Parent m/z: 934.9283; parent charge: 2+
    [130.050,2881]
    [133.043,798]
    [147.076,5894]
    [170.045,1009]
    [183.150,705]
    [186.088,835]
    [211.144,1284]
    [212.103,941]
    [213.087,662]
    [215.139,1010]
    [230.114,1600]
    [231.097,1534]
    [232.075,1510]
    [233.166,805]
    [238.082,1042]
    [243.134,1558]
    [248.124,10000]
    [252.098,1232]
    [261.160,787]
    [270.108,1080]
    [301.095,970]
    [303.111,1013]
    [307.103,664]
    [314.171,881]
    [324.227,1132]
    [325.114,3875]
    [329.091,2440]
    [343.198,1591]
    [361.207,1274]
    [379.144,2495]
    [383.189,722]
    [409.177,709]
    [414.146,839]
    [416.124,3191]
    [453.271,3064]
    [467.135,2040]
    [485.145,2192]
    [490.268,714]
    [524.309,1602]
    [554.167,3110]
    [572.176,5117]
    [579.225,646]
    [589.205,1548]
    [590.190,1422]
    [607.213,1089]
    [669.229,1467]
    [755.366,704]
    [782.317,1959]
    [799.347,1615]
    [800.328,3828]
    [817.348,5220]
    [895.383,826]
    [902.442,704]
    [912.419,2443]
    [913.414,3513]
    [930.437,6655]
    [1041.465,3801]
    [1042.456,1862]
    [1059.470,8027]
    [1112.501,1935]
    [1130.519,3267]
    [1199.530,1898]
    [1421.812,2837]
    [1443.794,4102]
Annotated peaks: none
ID: unidentified

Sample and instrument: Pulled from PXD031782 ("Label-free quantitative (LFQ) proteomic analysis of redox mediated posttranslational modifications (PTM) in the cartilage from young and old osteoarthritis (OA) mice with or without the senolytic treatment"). The sample was prepared from Mus musculus. The sample: strain: C57BL/6; material: knee joint cartilage; health: osteoarthritis (anterior cruciate ligament transection). Enzyme: trypsin. Mass spectrometer used: Q Exactive HF.